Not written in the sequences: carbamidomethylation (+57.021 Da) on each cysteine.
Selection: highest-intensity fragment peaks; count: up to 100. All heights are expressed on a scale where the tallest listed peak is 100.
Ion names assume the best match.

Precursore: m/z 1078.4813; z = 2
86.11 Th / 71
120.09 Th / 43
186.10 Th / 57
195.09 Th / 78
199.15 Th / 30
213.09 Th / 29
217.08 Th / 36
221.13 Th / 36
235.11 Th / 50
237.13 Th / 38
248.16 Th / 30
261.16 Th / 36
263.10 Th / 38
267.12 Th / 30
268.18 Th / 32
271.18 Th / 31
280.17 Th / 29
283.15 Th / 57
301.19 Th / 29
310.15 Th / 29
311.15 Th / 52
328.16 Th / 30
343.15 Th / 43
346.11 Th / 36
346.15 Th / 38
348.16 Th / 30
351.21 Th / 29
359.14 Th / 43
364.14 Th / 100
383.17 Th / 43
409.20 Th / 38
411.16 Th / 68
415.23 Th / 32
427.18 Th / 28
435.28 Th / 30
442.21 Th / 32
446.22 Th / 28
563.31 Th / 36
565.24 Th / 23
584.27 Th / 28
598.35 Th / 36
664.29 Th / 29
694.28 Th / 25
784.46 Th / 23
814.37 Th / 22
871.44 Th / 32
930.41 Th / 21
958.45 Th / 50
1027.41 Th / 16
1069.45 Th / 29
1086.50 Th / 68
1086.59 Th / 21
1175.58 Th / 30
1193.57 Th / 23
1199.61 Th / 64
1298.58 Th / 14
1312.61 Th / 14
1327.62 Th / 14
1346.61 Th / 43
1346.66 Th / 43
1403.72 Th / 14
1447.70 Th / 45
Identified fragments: y2-NH3 at 271.18, y3 at 435.28, y6 at 871.44, y9 at 1199.61, y10 at 1346.66
Rank 1: ETDTM[+15.9949]DTFIQSSWYFLR
Certainty: 90%
Also possible: none close
Formula: C97H138N22O32S | Matched intensity: 9% | Bond coverage: 4 of 16 | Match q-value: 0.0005 | Organism: Helicobacter pylori | Precursor neutral mass: 2154.948 Da | Order not shown by the fragments: E1-T7, I9-S11, S12-Y14, F15-R17

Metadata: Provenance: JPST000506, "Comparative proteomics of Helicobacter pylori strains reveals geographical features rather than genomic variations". The sample: organism: Helicobacter pylori. enzyme=trypsin.